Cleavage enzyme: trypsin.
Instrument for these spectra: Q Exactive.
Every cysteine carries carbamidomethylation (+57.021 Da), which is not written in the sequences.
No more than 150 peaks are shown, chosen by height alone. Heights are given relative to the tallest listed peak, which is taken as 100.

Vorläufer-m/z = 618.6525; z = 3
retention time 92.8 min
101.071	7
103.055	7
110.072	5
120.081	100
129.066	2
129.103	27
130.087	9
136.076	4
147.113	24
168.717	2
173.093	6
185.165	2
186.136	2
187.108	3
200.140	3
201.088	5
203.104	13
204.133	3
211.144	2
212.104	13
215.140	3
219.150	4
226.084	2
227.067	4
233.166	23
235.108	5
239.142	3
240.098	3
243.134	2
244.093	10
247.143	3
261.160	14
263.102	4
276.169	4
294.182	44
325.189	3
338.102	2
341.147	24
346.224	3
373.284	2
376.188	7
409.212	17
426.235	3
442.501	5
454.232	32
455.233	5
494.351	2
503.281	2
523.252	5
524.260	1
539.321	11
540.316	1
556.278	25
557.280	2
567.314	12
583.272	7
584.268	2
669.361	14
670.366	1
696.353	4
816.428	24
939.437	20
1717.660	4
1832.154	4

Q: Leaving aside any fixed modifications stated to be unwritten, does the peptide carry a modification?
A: No, none.

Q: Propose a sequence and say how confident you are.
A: LPNEIEQDVFLFDFK (high)

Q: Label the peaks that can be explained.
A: imm. F 120.081 | y2 294.182 | b4 454.232 | y1-H2O 129.103 | y4 556.278 | y6 816.428 | internal PNE 341.147 | y1 147.113 | internal FL-CO 233.166 | b8 939.437 | y3 409.212 | internal FL 261.160 | y5 669.361 | internal PN 212.104 | b5 567.314 | a5 539.321 | internal NE 244.093 | y1-NH3 130.087 | internal PNEIE 583.272 | imm. Q 101.071 | internal LFD 376.188 | internal FLFD 523.252 | b4 iso1 455.233 | internal FD-CO 235.108 | b6 696.353 | internal VF-CO 219.150 | y2-H2O 276.169 | internal FD 263.102 | internal VF 247.143 | internal EI-CO 215.140 | a4 426.235 | b3 325.189 | b2 211.144 | internal EI 243.134 | internal NE-H2O 226.084 | y4 iso1 557.280 | internal FLFD iso1 524.260 | y5 iso1 670.366

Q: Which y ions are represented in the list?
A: y1, y2, y3, y4, y5 and y6.

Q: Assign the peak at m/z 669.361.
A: m/z 669.361 is labelled y5, which refers to the last 5 residues (LFDFK), charge 1+.

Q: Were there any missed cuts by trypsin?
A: No.

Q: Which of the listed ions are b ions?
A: b2, b3, b4, b5, b6 and b8.